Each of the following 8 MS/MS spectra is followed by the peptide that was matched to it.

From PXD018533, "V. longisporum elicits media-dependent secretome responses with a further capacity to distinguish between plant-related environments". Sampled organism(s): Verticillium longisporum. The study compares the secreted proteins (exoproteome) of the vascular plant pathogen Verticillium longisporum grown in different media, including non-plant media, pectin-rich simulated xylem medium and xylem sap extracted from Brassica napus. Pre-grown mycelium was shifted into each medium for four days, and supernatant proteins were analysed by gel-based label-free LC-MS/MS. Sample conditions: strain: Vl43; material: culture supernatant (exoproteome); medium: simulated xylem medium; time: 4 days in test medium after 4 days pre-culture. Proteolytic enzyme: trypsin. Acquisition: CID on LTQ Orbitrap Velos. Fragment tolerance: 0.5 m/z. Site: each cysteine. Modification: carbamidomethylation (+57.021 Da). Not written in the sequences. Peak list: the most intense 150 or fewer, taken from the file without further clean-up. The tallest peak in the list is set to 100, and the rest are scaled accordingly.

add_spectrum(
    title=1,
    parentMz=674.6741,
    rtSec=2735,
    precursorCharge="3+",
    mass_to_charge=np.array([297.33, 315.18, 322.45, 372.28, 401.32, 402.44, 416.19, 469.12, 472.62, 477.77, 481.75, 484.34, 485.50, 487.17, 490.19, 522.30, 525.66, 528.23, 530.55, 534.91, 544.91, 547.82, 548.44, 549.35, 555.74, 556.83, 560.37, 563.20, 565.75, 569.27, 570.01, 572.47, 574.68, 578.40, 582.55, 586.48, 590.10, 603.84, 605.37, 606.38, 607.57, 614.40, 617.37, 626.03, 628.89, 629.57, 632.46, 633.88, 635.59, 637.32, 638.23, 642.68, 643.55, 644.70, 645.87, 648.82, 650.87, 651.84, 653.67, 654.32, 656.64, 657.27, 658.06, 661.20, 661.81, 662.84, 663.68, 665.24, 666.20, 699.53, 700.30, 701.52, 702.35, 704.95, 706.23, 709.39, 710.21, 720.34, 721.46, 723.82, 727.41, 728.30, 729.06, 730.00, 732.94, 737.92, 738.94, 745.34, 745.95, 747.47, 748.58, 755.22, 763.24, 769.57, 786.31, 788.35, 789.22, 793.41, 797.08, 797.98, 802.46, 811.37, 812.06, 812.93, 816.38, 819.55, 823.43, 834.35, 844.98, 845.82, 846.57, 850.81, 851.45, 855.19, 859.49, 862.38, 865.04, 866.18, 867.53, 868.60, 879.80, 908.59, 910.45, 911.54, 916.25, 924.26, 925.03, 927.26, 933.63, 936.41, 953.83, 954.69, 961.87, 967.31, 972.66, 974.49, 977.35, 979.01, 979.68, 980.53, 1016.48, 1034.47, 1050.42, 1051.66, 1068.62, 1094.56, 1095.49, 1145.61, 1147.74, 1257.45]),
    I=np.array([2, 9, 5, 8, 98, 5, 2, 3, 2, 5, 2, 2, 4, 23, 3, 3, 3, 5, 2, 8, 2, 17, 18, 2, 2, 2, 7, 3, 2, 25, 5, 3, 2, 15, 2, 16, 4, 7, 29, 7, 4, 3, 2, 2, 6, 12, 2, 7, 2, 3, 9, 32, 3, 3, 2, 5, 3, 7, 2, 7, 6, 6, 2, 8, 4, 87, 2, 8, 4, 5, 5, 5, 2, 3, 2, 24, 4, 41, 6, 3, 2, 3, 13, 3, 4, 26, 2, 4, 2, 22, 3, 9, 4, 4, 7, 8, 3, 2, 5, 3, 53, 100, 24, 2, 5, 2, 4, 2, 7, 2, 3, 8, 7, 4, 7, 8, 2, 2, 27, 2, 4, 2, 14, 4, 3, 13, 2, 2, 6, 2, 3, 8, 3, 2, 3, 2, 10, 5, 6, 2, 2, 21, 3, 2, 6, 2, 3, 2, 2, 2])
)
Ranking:
  AIAHAVALYGTSFDGFPER, probability 99%
Explained intensity: 47%
Explained peaks:
811.37 → b16^2+
401.32 → y3
802.46 → b16-H2O^2+
720.34 → y6
605.37 → y5
867.53 → y7
737.92 → b15^2+
569.27 → b12-H2O^2+
709.39 → b14^2+
747.47 → b8
548.44 → y4
547.82 → y10-H2O^2+
578.40 → b12^2+
910.45 → b9
729.06 → b15-H2O^2+
638.23 → y11^2+
534.91 → b11^2+
954.69 → y8
606.38 → y5 isotope
1068.62 → b11
721.46 → y6 isotope
402.44 → y3 isotope
911.54 → b9 isotope
748.58 → b8 isotope
868.60 → y7 isotope
549.35 → y4 isotope

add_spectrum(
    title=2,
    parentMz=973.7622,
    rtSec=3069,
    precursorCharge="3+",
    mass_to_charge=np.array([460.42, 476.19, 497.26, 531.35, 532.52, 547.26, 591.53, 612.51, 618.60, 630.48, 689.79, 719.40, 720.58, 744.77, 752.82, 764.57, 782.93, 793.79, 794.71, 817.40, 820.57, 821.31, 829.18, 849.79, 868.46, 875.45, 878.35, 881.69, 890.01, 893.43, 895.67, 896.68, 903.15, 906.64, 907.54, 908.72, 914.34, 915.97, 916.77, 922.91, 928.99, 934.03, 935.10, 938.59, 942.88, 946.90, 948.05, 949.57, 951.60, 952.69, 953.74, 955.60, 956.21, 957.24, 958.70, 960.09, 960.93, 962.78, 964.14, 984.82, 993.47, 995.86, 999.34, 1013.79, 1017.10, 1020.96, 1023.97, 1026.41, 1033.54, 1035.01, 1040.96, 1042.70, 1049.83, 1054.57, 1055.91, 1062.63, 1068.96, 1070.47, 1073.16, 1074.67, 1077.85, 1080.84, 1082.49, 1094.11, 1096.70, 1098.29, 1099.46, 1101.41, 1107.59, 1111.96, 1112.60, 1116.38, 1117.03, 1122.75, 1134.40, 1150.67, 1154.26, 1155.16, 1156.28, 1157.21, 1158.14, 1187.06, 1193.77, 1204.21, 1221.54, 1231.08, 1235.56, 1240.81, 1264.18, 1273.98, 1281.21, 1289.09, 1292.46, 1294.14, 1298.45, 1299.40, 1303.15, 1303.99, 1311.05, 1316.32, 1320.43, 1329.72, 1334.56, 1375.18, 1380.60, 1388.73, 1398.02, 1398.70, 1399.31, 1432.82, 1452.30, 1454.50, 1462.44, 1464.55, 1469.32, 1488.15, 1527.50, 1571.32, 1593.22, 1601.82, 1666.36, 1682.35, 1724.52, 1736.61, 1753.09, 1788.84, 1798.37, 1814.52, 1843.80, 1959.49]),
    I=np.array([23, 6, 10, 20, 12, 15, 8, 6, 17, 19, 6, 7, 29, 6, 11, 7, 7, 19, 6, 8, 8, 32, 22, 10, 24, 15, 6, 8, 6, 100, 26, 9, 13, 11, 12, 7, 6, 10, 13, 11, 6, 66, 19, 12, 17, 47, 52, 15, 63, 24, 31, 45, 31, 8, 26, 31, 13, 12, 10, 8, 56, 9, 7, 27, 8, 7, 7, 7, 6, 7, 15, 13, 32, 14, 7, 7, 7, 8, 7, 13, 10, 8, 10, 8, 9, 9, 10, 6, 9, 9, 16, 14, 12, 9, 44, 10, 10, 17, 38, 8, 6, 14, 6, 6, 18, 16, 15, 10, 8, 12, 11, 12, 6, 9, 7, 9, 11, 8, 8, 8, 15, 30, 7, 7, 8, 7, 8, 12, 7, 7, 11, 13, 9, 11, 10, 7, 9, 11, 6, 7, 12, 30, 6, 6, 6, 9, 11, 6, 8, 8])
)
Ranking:
  AYDEGADVISLSAGDDSGFSSDAAADAVSR, probability 90%
Explained intensity: 20%
Explained peaks:
893.43 → y19^2+
993.47 → y21^2+
1134.40 → b11
821.31 → b8
1049.83 → y22^2+
1329.72 → b28^2+
1221.54 → b12
875.45 → y9
1235.56 → b26-H2O^2+ or y13-H2O
547.26 → y5
1116.38 → b11-H2O or b23^2+
1187.06 → b25^2+
1464.55 → b15
1099.46 → y23^2+
849.79 → y18^2+
1292.46 → b13

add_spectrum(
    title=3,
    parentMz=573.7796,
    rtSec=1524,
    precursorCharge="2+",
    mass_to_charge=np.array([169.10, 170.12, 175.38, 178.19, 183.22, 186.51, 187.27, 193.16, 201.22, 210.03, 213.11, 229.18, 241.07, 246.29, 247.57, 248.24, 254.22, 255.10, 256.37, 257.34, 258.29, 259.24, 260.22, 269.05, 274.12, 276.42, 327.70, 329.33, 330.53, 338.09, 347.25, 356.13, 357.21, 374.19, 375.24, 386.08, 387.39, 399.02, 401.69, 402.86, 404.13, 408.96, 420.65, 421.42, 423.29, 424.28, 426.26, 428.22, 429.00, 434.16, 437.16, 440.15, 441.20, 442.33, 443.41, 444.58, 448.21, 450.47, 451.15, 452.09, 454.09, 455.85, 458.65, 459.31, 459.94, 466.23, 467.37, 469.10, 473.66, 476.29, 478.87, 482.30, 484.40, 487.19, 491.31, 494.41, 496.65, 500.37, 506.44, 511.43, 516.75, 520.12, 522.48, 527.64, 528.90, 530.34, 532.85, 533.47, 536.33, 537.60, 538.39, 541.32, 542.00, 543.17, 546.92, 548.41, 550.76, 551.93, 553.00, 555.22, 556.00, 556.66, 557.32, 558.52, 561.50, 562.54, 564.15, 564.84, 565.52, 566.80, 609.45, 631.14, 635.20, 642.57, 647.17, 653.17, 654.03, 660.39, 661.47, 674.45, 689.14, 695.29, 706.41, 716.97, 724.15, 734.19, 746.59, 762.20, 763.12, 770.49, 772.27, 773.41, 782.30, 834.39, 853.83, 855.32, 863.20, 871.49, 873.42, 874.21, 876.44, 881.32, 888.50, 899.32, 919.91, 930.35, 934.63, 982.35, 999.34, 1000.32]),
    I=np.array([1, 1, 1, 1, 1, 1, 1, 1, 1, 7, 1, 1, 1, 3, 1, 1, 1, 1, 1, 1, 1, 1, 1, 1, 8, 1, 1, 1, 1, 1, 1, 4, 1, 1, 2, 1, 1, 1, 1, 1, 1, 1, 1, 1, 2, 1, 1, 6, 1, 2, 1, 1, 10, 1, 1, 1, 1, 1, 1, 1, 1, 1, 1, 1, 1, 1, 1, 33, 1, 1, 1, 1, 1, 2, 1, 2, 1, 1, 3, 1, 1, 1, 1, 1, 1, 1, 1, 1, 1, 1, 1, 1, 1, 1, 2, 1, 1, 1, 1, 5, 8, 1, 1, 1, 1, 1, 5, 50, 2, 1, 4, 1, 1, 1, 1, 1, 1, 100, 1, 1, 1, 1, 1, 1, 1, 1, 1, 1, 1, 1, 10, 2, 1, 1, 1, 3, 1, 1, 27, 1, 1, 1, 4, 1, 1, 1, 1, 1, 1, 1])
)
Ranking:
  EEDLPESVTK, probability 90%
Explained intensity: 57%
Explained peaks:
660.39 → y6
564.84 → parent-H2O^2+
469.10 → b4-H2O
772.27 → a7
888.50 → y8
356.13 → b3-H2O
357.21 → b3-H2O isotope
661.47 → y6 isotope

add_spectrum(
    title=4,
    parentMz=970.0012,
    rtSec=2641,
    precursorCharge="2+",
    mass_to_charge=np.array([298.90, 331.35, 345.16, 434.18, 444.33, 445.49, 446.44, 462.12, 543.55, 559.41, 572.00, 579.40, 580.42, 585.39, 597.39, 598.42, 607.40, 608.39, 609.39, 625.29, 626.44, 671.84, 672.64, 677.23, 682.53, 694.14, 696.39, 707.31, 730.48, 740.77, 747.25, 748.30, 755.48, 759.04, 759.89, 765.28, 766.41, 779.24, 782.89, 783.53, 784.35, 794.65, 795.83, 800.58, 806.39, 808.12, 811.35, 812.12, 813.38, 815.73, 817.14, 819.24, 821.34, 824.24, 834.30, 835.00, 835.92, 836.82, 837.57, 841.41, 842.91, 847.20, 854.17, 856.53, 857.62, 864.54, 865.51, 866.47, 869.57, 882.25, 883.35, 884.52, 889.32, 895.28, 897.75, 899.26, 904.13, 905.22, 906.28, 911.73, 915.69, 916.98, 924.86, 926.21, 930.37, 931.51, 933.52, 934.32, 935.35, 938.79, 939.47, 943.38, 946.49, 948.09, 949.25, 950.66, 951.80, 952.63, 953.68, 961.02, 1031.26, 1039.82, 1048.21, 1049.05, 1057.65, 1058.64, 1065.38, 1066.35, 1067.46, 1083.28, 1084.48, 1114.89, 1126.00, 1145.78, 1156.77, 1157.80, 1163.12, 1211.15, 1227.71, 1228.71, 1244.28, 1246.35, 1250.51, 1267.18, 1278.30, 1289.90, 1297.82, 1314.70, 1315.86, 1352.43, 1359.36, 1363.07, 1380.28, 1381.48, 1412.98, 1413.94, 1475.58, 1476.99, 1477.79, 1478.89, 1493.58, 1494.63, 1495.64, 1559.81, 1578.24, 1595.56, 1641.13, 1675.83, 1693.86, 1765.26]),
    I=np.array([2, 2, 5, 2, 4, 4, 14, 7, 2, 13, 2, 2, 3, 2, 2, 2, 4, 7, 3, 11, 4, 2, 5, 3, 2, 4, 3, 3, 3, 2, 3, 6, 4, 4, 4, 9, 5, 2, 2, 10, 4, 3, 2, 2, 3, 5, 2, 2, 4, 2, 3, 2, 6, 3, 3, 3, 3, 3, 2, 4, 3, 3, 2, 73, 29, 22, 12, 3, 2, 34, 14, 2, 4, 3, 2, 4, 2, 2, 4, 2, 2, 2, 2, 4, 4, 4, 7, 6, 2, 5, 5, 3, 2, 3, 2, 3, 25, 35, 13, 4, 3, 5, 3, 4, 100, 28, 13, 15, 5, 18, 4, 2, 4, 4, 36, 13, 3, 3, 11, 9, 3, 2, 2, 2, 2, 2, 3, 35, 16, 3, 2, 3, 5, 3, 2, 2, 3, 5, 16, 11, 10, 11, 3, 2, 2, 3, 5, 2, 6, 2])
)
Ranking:
  SPNYYSAVSNPSLLTVAR, probability 99%
Explained intensity: 56%
Explained peaks:
1057.65 → y10
856.53 → y8
1156.77 → y11
1314.70 → y13
882.25 → b8
857.62 → y8 isotope
1058.64 → y10 isotope
864.54 → b8-H2O
1477.79 → y14
1315.86 → y13 isotope
1066.35 → b10-NH3
446.44 → y4
883.35 → b8 isotope
1065.38 → b10-H2O
1157.80 → y11 isotope
559.41 → y5
865.51 → b8-H2O isotope
1227.71 → y12
1478.89 → y14 isotope
625.29 → b5
783.53 → b7
765.28 → b7-H2O
1228.71 → y12 isotope
462.12 → b4
1693.86 → b16
1067.46 → b10-NH3 isotope
345.16 → y3
784.35 → b7 isotope
626.44 → b5 isotope
1250.51 → b12-NH3
434.18 → a4
1675.83 → b16-H2O

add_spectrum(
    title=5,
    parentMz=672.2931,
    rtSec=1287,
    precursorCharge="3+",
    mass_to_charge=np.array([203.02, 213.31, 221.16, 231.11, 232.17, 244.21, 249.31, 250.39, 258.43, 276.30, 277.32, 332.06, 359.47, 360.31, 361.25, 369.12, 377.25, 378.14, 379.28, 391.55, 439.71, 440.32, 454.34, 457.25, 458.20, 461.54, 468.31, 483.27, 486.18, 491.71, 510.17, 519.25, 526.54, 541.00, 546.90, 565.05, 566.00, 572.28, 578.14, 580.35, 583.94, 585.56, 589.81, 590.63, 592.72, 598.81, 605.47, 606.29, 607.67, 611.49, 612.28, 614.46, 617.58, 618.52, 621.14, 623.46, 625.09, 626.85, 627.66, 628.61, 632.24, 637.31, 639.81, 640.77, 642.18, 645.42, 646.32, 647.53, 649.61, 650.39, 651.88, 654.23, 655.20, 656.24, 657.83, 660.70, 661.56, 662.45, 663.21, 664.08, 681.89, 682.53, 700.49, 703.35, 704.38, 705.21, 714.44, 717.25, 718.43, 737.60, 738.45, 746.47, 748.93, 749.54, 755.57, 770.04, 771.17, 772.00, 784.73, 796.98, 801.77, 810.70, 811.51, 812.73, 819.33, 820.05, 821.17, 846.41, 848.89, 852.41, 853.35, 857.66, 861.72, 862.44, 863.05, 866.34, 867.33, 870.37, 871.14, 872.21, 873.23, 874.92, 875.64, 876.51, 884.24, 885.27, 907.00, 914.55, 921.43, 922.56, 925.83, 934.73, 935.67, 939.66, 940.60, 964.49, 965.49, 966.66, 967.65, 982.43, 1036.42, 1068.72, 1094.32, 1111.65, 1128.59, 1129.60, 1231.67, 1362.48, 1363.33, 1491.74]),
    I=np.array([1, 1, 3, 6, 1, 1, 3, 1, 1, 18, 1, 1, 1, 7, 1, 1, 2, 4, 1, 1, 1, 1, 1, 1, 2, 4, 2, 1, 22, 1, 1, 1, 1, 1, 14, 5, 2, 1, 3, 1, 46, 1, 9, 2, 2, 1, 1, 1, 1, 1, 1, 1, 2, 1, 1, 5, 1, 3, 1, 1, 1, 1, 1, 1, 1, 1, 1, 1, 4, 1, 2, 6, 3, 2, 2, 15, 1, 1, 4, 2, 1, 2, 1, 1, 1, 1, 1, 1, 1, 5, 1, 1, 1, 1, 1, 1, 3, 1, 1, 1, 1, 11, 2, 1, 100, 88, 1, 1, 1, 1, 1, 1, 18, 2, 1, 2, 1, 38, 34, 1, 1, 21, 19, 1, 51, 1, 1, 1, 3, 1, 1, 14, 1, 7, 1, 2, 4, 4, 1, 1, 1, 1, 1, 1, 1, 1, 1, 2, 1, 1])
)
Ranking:
  FTEPNENFDHQHQDTR, probability 99%
Explained intensity: 47%
Explained peaks:
819.33 → y13^2+
884.24 → y14^2+
870.37 → b14^2+
874.92 → y14-H2O^2+
861.72 → b14-H2O^2+ or b14-NH3^2+
276.30 → y2
934.73 → y15^2+
546.90 → y13^3+
810.70 → y13-H2O^2+ or y13-NH3^2+
589.81 → y14^3+
231.11 → b2-H2O
623.46 → y15^3+
649.61 → y10^2+
378.14 → b3
461.54 → y7^2+
249.31 → b2
771.17 → y12^2+
921.43 → y7
221.16 → a2
379.28 → b3 isotope
922.56 → y7 isotope

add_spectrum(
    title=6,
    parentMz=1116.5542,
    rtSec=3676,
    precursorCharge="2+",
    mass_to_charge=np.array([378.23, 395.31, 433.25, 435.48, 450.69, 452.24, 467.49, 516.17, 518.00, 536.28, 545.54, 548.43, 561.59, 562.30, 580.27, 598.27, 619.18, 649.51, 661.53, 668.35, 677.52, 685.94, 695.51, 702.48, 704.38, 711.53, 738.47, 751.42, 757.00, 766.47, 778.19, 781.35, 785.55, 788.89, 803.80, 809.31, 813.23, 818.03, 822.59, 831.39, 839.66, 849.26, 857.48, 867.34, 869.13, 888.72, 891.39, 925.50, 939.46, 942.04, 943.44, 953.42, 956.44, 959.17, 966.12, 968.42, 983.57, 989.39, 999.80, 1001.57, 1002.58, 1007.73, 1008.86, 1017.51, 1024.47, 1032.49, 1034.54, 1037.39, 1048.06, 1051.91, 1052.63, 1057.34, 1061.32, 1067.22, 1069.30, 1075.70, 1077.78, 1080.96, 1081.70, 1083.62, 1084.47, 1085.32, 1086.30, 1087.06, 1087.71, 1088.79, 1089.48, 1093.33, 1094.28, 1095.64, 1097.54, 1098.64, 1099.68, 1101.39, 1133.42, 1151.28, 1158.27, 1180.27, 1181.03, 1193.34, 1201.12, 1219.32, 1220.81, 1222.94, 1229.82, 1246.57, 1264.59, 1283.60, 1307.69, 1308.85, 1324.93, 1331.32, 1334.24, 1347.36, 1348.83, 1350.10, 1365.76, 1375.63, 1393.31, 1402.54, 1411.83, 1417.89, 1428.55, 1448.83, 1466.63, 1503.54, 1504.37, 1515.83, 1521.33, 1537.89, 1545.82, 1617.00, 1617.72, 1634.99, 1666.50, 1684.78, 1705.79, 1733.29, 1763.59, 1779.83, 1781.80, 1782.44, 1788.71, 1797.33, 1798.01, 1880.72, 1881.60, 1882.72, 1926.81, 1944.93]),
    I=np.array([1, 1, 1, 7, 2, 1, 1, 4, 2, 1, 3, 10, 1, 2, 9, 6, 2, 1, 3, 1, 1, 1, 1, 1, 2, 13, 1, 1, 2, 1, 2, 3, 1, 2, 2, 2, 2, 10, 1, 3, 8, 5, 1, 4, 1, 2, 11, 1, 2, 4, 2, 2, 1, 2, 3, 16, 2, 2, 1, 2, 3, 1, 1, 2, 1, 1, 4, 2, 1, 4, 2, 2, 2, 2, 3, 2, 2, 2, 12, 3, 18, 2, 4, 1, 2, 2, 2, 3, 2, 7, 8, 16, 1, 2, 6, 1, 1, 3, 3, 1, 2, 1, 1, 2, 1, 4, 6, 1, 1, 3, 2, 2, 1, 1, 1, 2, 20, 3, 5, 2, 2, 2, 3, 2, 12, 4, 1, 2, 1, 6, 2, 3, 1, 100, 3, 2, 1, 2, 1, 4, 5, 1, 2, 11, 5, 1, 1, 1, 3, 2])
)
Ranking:
  M(ox)SDTFPATGQVLEQYIFLR, probability 99%
Explained intensity: 52%
Explained peaks:
1634.99 → y14
1365.76 → y11
968.42 → y7
711.53 → y5
1466.63 → y12
1081.70 → y8
891.39 → y15^2+
548.43 → y4
818.03 → y14^2+
580.27 → b5-H2O
839.66 → y6
435.48 → y3
1537.89 → y13
1133.42 → b11-H2O
598.27 → b5
1264.59 → b12
849.26 → b8-H2O
1798.01 → b16
1246.57 → b12-H2O
1779.83 → b16-H2O
942.04 → y16^2+
1034.54 → b10-H2O
867.34 → b8
1617.00 → y14-H2O
1308.85 → y10
1926.81 → b17-H2O
1375.63 → b13-H2O
1944.93 → b17
1448.83 → y12-H2O
1052.63 → b10

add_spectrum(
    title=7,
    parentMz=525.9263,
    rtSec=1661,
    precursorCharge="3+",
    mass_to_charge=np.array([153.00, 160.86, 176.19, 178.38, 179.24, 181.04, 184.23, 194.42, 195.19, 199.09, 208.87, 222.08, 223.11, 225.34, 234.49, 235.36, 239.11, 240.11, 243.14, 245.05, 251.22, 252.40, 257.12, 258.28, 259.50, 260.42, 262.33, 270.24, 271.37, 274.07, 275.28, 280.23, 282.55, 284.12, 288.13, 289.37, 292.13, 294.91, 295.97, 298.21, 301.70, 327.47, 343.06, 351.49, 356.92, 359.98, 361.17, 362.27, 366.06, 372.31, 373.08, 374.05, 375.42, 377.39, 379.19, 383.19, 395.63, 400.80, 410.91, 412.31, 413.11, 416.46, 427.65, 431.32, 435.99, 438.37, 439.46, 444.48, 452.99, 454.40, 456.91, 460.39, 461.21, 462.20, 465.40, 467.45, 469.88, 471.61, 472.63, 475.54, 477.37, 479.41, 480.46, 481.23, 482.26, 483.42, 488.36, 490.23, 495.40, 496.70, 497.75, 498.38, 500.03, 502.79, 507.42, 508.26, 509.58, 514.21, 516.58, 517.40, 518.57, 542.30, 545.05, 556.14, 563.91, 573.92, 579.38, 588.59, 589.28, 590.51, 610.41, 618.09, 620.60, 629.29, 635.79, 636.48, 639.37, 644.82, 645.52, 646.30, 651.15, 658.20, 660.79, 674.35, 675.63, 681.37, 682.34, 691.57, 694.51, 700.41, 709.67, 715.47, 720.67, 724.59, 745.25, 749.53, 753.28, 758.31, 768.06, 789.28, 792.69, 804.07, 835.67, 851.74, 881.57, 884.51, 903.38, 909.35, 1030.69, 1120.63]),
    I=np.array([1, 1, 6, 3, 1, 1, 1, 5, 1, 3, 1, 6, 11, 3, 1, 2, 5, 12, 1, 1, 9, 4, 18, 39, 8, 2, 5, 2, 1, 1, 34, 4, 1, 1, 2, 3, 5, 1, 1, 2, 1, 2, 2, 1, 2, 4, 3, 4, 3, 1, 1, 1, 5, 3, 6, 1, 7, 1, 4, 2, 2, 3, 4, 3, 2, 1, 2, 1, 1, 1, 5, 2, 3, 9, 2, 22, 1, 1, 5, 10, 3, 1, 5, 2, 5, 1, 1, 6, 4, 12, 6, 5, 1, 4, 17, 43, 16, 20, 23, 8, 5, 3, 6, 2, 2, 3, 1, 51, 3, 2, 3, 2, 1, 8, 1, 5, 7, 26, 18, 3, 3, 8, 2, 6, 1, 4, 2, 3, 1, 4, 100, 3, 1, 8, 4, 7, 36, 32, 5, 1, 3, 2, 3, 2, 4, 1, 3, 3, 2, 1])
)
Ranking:
  ASELSGLEDKHFDK, probability 99%
Explained intensity: 28%
Explained peaks:
709.67 → y12^2+
588.59 → y10^2+
753.28 → y13^2+
644.82 → y11^2+
516.58 → y8^2+
467.45 → y12-H2O^3+
674.35 → y5

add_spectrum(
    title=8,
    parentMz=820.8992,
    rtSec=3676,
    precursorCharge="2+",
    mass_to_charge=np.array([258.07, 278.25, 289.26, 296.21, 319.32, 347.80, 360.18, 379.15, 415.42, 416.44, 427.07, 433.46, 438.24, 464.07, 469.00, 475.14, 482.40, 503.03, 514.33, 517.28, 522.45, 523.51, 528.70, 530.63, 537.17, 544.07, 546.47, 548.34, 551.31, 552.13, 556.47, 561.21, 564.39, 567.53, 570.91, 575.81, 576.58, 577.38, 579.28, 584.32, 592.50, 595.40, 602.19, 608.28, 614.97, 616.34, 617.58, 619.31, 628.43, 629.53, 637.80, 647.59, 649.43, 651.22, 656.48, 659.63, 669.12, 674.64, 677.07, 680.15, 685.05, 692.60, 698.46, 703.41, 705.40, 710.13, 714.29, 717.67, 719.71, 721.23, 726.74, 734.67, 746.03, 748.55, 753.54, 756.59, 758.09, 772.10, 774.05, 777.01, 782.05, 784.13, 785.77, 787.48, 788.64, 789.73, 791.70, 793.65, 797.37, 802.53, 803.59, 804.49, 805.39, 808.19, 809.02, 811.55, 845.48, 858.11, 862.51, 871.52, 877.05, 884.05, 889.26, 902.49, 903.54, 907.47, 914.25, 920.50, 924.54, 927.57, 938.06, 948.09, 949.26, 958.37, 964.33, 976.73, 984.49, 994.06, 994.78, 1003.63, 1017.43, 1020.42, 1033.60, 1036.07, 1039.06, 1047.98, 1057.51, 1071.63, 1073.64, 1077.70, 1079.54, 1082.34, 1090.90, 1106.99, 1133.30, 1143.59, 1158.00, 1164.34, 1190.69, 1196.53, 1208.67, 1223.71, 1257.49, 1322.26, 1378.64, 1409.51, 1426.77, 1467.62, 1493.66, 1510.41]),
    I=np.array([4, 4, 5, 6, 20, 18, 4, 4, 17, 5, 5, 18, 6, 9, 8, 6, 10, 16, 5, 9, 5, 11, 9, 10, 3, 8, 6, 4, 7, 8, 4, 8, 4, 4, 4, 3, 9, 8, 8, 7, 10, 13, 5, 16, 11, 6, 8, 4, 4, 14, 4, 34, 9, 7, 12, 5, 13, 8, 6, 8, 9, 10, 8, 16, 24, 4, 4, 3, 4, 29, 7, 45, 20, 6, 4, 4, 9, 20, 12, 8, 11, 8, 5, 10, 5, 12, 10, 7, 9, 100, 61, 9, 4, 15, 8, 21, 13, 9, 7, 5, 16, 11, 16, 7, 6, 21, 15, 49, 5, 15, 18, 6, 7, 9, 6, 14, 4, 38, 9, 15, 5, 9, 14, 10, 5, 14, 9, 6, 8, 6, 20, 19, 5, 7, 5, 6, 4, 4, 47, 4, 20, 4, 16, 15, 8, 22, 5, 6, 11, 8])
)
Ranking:
  DVTEYLWSTLNSGR, probability 99%
Explained intensity: 21%
Explained peaks:
920.50 → y8
1190.69 → b10-H2O
734.67 → y7
647.59 → y6
721.23 → b6
907.47 → b7
1208.67 → b10
319.32 → y3
433.46 → y4
703.41 → b6-H2O
608.28 → b5
1033.60 → y9
902.49 → y8-H2O
546.47 → y5
1426.77 → y12
1196.53 → y10